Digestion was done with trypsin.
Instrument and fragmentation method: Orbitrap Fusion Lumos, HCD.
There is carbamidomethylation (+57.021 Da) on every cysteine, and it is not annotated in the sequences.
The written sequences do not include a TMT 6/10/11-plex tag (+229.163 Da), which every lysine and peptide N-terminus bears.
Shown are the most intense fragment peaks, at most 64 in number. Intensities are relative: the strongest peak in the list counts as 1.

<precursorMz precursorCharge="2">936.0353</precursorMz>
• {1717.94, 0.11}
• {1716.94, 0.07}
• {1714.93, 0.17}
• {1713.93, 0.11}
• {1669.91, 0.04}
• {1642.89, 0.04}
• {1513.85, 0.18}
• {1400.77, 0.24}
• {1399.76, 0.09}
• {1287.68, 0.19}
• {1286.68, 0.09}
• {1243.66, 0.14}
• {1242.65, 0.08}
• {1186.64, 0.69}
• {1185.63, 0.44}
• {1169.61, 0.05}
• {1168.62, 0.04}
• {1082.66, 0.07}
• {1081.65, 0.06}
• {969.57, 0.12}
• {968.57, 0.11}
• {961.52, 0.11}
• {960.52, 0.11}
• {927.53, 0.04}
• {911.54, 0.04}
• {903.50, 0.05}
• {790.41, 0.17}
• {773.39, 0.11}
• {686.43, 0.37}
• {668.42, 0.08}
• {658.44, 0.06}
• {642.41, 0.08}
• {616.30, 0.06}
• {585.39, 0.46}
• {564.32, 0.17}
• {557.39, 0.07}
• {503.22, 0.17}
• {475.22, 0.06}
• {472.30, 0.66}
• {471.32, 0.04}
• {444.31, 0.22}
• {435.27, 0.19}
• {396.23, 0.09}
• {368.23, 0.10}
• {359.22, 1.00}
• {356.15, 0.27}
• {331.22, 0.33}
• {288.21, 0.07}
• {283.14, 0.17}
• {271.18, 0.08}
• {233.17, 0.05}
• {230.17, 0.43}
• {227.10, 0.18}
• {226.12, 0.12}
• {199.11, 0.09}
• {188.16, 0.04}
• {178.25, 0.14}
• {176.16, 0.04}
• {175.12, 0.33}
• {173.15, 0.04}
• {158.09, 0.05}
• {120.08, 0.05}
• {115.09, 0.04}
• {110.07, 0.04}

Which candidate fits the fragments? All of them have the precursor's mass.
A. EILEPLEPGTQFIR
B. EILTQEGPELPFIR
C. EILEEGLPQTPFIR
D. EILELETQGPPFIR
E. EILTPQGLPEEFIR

Option E, EILTPQGLPEEFIR. b and y ion matches: 8 for A, 10 for B, 8 for C, 9 for D and 17 for E.

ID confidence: 0.99
Explained peaks: 359.22 b1, 472.30 b2, 585.39 b3, 1185.63 y10, 230.17 intact tag, 686.43 b4, 175.12 y1, 331.22 a1, 356.15 int(PEE), 444.31 a2, 435.27 y3, 227.10 int(PE), 564.32 y4, 283.14 int(PQG), 790.41 y6, 503.22 int(PEEF), 226.12 int(PQ), 969.57 b7 M+1, 961.52 y8 M+1, 968.57 b7, 773.39 y6-NH3, 960.52 y8, 1399.76 y12, 396.23 int(PQGL), 199.11 int(TP), 1286.68 y11, 668.42 b4-H2O, 271.18 y2-NH3, 1082.66 b8 M+1, 288.21 y2, 557.39 a3, 658.44 a4, 1081.65 b8, 616.30 int(PEEFI), 120.08 imm F, 1169.61 y10-NH3 M+1, 903.50 y7, 158.09 y1-NH3, 911.54 b6, 1168.62 y10-NH3, 927.53 precursor-NH3 2+